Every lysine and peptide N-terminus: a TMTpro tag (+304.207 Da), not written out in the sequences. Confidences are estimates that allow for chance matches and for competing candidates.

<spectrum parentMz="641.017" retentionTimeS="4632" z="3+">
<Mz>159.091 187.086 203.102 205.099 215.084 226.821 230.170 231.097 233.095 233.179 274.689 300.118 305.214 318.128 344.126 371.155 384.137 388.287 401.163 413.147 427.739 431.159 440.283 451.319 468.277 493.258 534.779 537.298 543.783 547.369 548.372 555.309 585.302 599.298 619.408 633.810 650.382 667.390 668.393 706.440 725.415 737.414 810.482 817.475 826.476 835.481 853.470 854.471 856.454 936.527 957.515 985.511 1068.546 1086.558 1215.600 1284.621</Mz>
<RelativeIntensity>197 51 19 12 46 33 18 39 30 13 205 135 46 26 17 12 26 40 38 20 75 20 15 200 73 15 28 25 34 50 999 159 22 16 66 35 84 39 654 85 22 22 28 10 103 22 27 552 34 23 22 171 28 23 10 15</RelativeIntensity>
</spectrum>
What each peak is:
ion	m/z
y2	548.372
b3	668.393
b4	854.471
y2 2+	274.689
y1	451.319
imm W	159.091
b5	985.511
b2	555.309
a4	826.476
y4	706.440
b3-H2O	650.382
b1	468.277
y3	619.408
MT-H2O internal	215.084
intact tag	305.214
TE internal	231.097
MT internal	233.095
b6-H2O	1068.546
WM internal	318.128
b2-H2O	537.298
b6	1086.558
y6	936.527
a5	957.515
y5	835.481
TE-CO internal	203.102
b8-H2O	1284.621
a1	440.283
MT-CO internal	205.099
y5-H2O	817.475
b7	1215.600
Peptide matches: {"YSLWMTESAPK": "almost certain"}
Modified residues: only the fixed ones
Chemical formula: C76[13C]14H139N15[15N]4O24S
Intensity explained: 82%
From protein: Putative polyketide cyclase (Bd1923, Q6MLT2)
Taxon: Bdellovibrio bacteriovorus
Neutral mass: 1920.029 Da
Order not shown by the fragments: none

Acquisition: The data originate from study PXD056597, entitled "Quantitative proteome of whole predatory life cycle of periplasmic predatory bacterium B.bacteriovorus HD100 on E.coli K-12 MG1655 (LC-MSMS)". Sample source (organism): Bdellovibrio bacteriovorus HD100. Recorded for this sample: strain: HD100 and K-12 MG1655; material: cell pellet; genotype: wild type; medium: Ca/HEPES buffer. The protease used was trypsin. Run on Orbitrap Fusion Lumos.